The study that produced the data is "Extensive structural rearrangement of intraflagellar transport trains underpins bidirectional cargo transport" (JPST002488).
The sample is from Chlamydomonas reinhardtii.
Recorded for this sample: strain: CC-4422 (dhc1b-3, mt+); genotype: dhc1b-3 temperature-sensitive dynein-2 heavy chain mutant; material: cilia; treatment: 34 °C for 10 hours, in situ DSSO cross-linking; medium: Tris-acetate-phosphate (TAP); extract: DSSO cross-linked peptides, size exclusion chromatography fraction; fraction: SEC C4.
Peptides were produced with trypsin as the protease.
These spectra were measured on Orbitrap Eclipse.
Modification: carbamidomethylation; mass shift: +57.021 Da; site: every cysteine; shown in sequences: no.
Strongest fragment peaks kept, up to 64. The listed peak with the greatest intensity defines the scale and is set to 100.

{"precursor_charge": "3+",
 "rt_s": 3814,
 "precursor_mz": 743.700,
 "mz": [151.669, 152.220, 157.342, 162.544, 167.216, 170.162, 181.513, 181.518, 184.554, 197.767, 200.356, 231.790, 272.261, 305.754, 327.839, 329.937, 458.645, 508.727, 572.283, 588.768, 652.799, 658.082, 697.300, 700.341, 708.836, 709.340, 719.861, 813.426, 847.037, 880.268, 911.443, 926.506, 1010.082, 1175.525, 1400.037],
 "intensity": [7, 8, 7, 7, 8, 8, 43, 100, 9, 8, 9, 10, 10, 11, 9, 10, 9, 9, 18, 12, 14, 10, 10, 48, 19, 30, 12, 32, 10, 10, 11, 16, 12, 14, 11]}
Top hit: RFMGPGGQDSAAQLIQSFYR (90%)
Molecular formula: C98H149N29O29S
Calculated mass: 2228.0797 Da
Backbone bonds with an ion: 5 of 19
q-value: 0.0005
Observed mass: 2228.078 Da
Order taken from the database: R1-A12, S17-R20
Interpreted peaks: y4 572.283, y5 700.341, y6 813.426, y7 926.506, b12 1175.525, b14^2+ 708.836, b14^2+ iso1 709.340